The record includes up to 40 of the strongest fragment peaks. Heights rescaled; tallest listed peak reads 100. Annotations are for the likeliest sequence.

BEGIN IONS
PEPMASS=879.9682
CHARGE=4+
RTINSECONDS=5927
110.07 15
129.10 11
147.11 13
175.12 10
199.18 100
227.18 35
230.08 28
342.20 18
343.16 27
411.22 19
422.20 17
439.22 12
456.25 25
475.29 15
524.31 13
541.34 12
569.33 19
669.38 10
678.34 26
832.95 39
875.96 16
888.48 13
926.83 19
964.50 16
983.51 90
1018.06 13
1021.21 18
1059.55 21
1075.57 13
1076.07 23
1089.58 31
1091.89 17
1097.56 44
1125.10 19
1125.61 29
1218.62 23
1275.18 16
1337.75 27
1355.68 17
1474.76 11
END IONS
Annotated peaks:
147.11 y1 +K
475.29 y4 +NTL
1089.58 y10
1218.62 y11 +E
1355.68 y12 +H
678.34 y12++
832.95 y15++ +PVL
1018.06 y18++ +KLE
1075.57 y19++ +D
1125.10 y20++ +V
1275.18 y23++ +SNV
964.50 y26+++ +NDL
1474.76 y27++ +G
983.51 y27+++
1021.21 y28+++ +L
1097.56 y30+++ +DN
227.18 b2 +LL
342.20 b3 +D
456.25 b4 +N
569.33 b5 +L
129.10 y1-H2O
439.22 b4-NH3
199.18 a2
541.34 a5
230.08 internal DN
343.16 internal LDN
110.07 immonium H
1076.07 y19++ M+1
1125.61 y20++ M+1
Interpretation: LLDNLGNDLSNVVDKLEPVLHEGLETVDNTLK (fairly high, 90%)
Modified residues: none; Explained intensity: 81%; Protein match: BPI fold-containing family A member 2 (BPIFA2, Q96DR5)

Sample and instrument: The sample was prepared from Homo sapiens. Experimental condition: material: saliva; clinical group: healthy; fraction: 3. The technique used to fragment the peptides was HCD.